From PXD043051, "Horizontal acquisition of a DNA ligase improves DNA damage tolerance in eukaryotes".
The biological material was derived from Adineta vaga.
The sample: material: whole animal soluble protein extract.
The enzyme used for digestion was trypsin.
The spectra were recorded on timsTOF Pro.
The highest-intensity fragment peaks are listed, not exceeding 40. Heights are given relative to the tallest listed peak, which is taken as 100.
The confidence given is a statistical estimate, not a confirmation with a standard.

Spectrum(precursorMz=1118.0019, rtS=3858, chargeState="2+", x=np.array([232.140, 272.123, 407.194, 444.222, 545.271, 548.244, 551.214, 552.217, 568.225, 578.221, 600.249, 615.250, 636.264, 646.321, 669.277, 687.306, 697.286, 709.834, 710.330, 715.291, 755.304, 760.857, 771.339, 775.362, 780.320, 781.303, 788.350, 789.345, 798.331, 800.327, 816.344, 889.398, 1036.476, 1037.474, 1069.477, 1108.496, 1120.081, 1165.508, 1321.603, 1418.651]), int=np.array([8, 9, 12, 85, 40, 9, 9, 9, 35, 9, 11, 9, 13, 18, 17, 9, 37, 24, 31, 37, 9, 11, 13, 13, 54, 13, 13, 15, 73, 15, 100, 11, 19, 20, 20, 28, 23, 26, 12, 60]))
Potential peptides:
1) TTSYDFTPGVEFNETTPDGR with an M+1 precursor (confidence 0.90)
Calculated monoisotopic mass: 2232.9811 Da
Ions assigned:
232.140 y_2+
272.123 b_3-H2O+
444.222 y_4+
545.271 y_5+
568.225 b_5+
646.321 y_6+
697.286 b_6-H2O+
709.834 y_13++
710.330 y_13++ isotope
715.291 b_6+
775.362 y_7+
788.350 a_7+
798.331 b_7-H2O+
816.344 b_7+
889.398 y_8+
1036.476 y_9+
1037.474 y_9+ isotope
1069.477 b_10+
1108.496 parent-H2O++
1165.508 y_10+
1321.603 y_12+
1418.651 y_13+